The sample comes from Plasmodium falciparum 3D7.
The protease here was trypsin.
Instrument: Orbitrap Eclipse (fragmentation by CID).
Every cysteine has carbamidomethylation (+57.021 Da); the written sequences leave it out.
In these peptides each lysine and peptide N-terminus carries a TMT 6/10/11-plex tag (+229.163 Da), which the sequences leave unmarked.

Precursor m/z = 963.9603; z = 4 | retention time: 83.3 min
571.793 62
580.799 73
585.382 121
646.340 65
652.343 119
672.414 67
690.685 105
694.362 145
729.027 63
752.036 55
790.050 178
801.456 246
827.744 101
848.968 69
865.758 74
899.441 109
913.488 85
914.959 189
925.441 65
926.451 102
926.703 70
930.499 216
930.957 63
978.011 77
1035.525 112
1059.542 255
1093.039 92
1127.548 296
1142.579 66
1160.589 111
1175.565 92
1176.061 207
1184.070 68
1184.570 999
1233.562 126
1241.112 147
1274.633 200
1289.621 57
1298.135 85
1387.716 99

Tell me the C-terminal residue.
K = lysine.

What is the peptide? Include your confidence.
IIESEEETNINS(ph)DDEEEEEEYQRKK (99%)

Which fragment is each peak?
848.968 = y9^2 | 913.488 = y10^2 | 978.011 = y11^2 | 652.343 = y11^3 | 1035.525 = y12^2 | 690.685 = y12^3 | 1093.039 = y13^2 | 729.027 = y13^3 | 1233.562 = y15^2 | 585.382 = b3 | 672.414 = b4 | 801.456 = b5 | 930.499 = b6 | 1059.542 = b7 | 1160.589 = b8 | 1274.633 = b9 | 1387.716 = b10 | 1127.548 = y14-H3PO4^2 | 1184.570 = y15-H3PO4^2 | 1241.112 = y16-H3PO4^2 | 1298.135 = y17-H3PO4^2 | 1142.579 = b8-H2O

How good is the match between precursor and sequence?
Error in ppm: +1.0 (calculated m/z 963.9593).

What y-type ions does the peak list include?
y9, y10, y11, y12, y13 and y15.

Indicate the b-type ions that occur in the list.
b3, b4, b5, b6, b7, b8, b9 and b10.

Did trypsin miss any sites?
2, namely after R23 and K24.